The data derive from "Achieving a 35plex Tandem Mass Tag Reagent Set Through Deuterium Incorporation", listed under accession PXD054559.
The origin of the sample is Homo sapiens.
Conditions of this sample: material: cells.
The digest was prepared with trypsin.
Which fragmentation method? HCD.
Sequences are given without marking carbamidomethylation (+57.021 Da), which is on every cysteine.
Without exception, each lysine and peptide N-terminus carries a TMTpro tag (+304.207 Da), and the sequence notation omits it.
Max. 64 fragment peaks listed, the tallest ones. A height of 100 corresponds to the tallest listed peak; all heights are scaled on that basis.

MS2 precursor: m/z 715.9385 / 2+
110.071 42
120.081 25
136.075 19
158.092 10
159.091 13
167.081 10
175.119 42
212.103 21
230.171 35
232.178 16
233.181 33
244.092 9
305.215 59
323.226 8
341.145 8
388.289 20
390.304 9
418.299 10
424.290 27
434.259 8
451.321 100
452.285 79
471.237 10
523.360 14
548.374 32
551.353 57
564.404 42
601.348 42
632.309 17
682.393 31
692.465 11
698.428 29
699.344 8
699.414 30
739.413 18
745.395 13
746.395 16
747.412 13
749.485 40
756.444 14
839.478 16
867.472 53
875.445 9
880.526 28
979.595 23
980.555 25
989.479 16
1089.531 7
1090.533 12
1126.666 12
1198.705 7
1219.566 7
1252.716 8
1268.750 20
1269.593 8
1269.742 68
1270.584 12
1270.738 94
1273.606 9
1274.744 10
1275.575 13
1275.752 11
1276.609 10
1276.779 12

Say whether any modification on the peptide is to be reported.
The answer is no.

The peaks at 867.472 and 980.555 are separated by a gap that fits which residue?
A gap of 113.083 fits leucine or isoleucine (L/I), residue mass 113.084.

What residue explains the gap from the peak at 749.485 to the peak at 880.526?
The gap is 131.041, which matches methionine (M), residue mass 131.040.

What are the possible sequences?
  FVMGQLK	confident, 99%

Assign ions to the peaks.
451.321 y1; 452.285 b1; 305.215 whole tag; 551.353 b2; 867.472 b5; 564.404 y2; 749.485 y4; 682.393 b3; 880.526 y5; 424.290 a1; 120.081 imm(F); 980.555 b6; 979.595 y6; 739.413 b4; 839.478 a5; 523.360 a2; 692.465 y3

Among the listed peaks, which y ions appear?
y1, y2, y3, y4, y5 and y6.

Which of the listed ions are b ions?
b1, b2, b3, b4, b5 and b6.

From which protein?
Fatty acid desaturase 3 (FADS3, Q9Y5Q0), residues 202 to 208.

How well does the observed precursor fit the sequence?
Referenced to the computed m/z of 715.9379, the error is +0.8 ppm.